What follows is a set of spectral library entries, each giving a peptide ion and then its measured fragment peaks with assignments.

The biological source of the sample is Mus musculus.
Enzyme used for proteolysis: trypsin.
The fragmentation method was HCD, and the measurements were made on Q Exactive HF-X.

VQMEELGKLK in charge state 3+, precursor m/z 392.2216
pic 84.045 / 10 = imm(E-H2O)
pic 84.081 / 19 = imm(K-NH3)
pic 86.097 / 75 = imm(L/I)
pic 102.055 / 12 = imm(E)
pic 104.053 / 16 = imm(M)
pic 110.072 / 9
pic 117.102 / 20
pic 120.081 / 41
pic 129.102 / 33 = y1-H2O
pic 130.086 / 15 = y1-NH3
pic 136.076 / 17
pic 147.113 / 21 = y1
pic 149.023 / 100
pic 157.133 / 9
pic 167.034 / 18
pic 167.082 / 17
pic 175.119 / 13
pic 183.149 / 6
pic 184.108 / 7
pic 185.129 / 5
pic 186.123 / 15
pic 188.074 / 8
pic 197.103 / 12
pic 211.107 / 9 = b2-NH3
pic 214.130 / 6
pic 215.085 / 6
pic 216.515 / 17
pic 228.135 / 16 = b2
pic 233.095 / 14
pic 233.165 / 13
pic 237.123 / 7
pic 241.081 / 5
pic 243.079 / 6
pic 255.181 / 11
pic 259.092 / 9
pic 260.197 / 15 = y2
pic 261.090 / 12
pic 299.208 / 8 = int(LGK)
pic 327.212 / 5
pic 353.658 / 7
pic 357.068 / 5
pic 368.664 / 5
pic 372.125 / 9 = int(MEE-H2O)
pic 388.293 / 6 = y3
pic 390.132 / 6 = int(MEE)
pic 396.272 / 7
pic 399.742 / 10 = y7-H2O++
pic 445.313 / 31 = y4
pic 449.780 / 10
pic 456.737 / 9
pic 474.261 / 6 = y8++
pic 483.964 / 41
pic 501.173 / 5
pic 513.814 / 17
pic 520.778 / 5
pic 529.287 / 17 = y9-H2O++
pic 529.786 / 21 = y9-NH3++
pic 558.396 / 15 = y5
pic 618.875 / 14
pic 687.440 / 18 = y6
pic 702.914 / 4
pic 798.468 / 5 = y7-H2O
pic 804.456 / 4
pic 816.484 / 15 = y7
Estimated probability: 0.99

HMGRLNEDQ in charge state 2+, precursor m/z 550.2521
pic 84.045 / 4 = imm(E-H2O)
pic 84.082 / 15
pic 84.562 / 3
pic 86.097 / 15 = imm(L/I)
pic 95.917 / 4
pic 97.515 / 3
pic 101.072 / 4 = imm(Q)
pic 110.072 / 100 = imm(H)
pic 129.103 / 31
pic 130.050 / 7 = y1-NH3
pic 130.086 / 5
pic 137.412 / 4
pic 138.066 / 6
pic 147.077 / 13 = y1
pic 147.113 / 7
pic 155.792 / 3
pic 163.868 / 4
pic 166.684 / 4
pic 175.121 / 7
pic 193.109 / 34
pic 221.085 / 6
pic 226.155 / 5
pic 239.095 / 7
pic 241.113 / 10 = a2
pic 244.097 / 4
pic 244.167 / 6
pic 262.105 / 7 = y2
pic 269.107 / 26 = b2
pic 355.181 / 6 = b6++
pic 406.206 / 4
pic 410.142 / 6
pic 477.217 / 36 = b8++
pic 486.220 / 11
pic 486.299 / 5
pic 515.258 / 4
pic 541.743 / 12 = p-NH3++
pic 606.604 / 4
pic 661.314 / 5
pic 685.325 / 4
pic 816.363 / 6
pic 831.401 / 24 = y7
pic 953.427 / 6 = b8
pic 962.438 / 31 = y8
Estimated probability: 0.98

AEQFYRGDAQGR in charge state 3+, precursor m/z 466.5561
pic 101.071 / 11 = imm(Q)
pic 102.055 / 19 = imm(E)
pic 110.072 / 6
pic 120.081 / 8 = imm(F)
pic 129.066 / 4
pic 129.102 / 36
pic 130.087 / 4
pic 136.076 / 16 = imm(Y)
pic 147.113 / 6
pic 155.082 / 17
pic 158.093 / 4 = y1-NH3
pic 173.092 / 57 = a2
pic 173.109 / 4
pic 175.119 / 10 = y1
pic 183.149 / 12
pic 185.165 / 11
pic 201.087 / 24 = b2
pic 211.144 / 4
pic 217.401 / 10
pic 227.102 / 4
pic 231.114 / 4
pic 232.141 / 6 = y2
pic 240.097 / 6
pic 248.139 / 4
pic 254.150 / 5
pic 259.130 / 6
pic 302.838 / 4
pic 303.146 / 4
pic 303.180 / 13
pic 304.699 / 3
pic 327.239 / 6
pic 329.152 / 4
pic 330.670 / 13
pic 360.200 / 4 = y3
pic 361.026 / 6
pic 363.023 / 13
pic 373.187 / 4
pic 380.197 / 9 = y7++
pic 393.861 / 13
pic 431.237 / 21 = y4
pic 433.085 / 9
pic 434.236 / 5
pic 458.270 / 4
pic 461.727 / 29 = y8++
pic 509.272 / 3
pic 535.262 / 58 = y9++
pic 563.278 / 6
pic 581.773 / 5
pic 590.290 / 10 = y10-H2O++
pic 590.778 / 35 = y10-NH3++
pic 599.292 / 100 = y10++
pic 603.286 / 11 = y6
pic 606.324 / 34
pic 608.387 / 4
pic 646.293 / 5
pic 654.808 / 11 = y11-H2O++
pic 660.330 / 23
pic 663.813 / 20 = y11++
pic 705.393 / 19
pic 742.360 / 5 = y7-NH3
pic 764.362 / 5
pic 767.346 / 7
pic 804.455 / 6
pic 905.420 / 4 = y8-NH3
Estimated probability: 0.99